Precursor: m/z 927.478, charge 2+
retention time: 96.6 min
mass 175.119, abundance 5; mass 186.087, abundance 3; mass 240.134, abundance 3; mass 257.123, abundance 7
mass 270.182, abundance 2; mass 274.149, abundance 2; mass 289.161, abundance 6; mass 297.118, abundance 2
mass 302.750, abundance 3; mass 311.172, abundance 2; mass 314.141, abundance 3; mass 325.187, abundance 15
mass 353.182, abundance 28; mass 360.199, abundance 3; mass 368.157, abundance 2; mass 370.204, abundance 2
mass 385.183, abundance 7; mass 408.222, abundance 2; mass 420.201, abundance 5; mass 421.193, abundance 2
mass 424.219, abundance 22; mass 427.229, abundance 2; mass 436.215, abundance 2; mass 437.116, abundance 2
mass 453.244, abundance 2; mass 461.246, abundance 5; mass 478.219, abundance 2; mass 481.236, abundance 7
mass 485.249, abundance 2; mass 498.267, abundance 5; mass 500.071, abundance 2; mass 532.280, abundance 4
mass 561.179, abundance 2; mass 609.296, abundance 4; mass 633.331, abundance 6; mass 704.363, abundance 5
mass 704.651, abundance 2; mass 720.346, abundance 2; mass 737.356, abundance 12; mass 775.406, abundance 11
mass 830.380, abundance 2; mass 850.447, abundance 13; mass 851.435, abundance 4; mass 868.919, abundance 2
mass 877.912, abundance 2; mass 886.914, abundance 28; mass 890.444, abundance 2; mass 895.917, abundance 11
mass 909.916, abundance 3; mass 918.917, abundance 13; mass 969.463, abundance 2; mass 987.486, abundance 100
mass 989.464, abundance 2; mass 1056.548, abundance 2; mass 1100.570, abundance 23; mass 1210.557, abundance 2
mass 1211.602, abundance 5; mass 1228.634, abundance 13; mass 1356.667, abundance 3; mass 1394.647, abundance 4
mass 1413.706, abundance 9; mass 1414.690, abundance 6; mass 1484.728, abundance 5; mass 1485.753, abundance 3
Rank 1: QAAVAGQQLPDAATATAGGR
Est. probability: 99%
Mods: none
Molecular formula: C76H128N26O28
Calculated monoisotopic mass: 1852.9391 Da
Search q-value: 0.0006
Neutral mass: 1852.941 Da
Stretches of unproven order: Q1-V4, P10-D11
Peak labels:
mass 175.119, abundance 5, ion y1; mass 186.087, abundance 3, ion internal GQ; mass 240.134, abundance 3, ion ?; mass 257.123, abundance 7, ion internal QQ
mass 270.182, abundance 2, ion ?; mass 274.149, abundance 2, ion ?; mass 289.161, abundance 6, ion y3; mass 297.118, abundance 2, ion ?
mass 302.750, abundance 3, ion ?; mass 311.172, abundance 2, ion ?; mass 314.141, abundance 3, ion ?; mass 325.187, abundance 15, ion ?
mass 353.182, abundance 28, ion b4-NH3; mass 360.199, abundance 3, ion y4; mass 368.157, abundance 2, ion ?; mass 370.204, abundance 2, ion b4
mass 385.183, abundance 7, ion internal AGQQ; mass 408.222, abundance 2, ion ?; mass 420.201, abundance 5, ion ?; mass 421.193, abundance 2, ion ?
mass 424.219, abundance 22, ion b5-NH3; mass 427.229, abundance 2, ion internal GQQL; mass 436.215, abundance 2, ion ?; mass 437.116, abundance 2, ion ?
mass 453.244, abundance 2, ion ?; mass 461.246, abundance 5, ion y5; mass 478.219, abundance 2, ion ?; mass 481.236, abundance 7, ion b6-NH3
mass 485.249, abundance 2, ion ?; mass 498.267, abundance 5, ion b6; mass 500.071, abundance 2, ion ?; mass 532.280, abundance 4, ion y6
mass 561.179, abundance 2, ion ?; mass 609.296, abundance 4, ion b7-NH3; mass 633.331, abundance 6, ion y7; mass 704.363, abundance 5, ion y8
mass 704.651, abundance 2, ion ?; mass 720.346, abundance 2, ion ?; mass 737.356, abundance 12, ion b8-NH3; mass 775.406, abundance 11, ion y9
mass 830.380, abundance 2, ion ?; mass 850.447, abundance 13, ion b9-NH3; mass 851.435, abundance 4, ion ?; mass 868.919, abundance 2, ion ?
mass 877.912, abundance 2, ion ?; mass 886.914, abundance 28, ion ?; mass 890.444, abundance 2, ion ?; mass 895.917, abundance 11, ion ?
mass 909.916, abundance 3, ion ?; mass 918.917, abundance 13, ion ?; mass 969.463, abundance 2, ion y11-H2O; mass 987.486, abundance 100, ion y11
mass 989.464, abundance 2, ion ?; mass 1056.548, abundance 2, ion ?; mass 1100.570, abundance 23, ion y12; mass 1210.557, abundance 2, ion ?
mass 1211.602, abundance 5, ion y13-NH3; mass 1228.634, abundance 13, ion y13; mass 1356.667, abundance 3, ion ?; mass 1394.647, abundance 4, ion ?
mass 1413.706, abundance 9, ion y15; mass 1414.690, abundance 6, ion ?; mass 1484.728, abundance 5, ion y16; mass 1485.753, abundance 3, ion ?

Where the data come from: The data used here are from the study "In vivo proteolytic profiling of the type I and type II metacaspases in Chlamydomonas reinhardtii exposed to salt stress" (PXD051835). Species: Chlamydomonas reinhardtii. Experimental condition: material: cells; extract: N-terminal peptides enriched by strong cation exchange; mix: wild type (light label) and metacaspase mutant (heavy label). The digestion used trypsin. Instrument used: Q Exactive HF. Fragmentation used: HCD.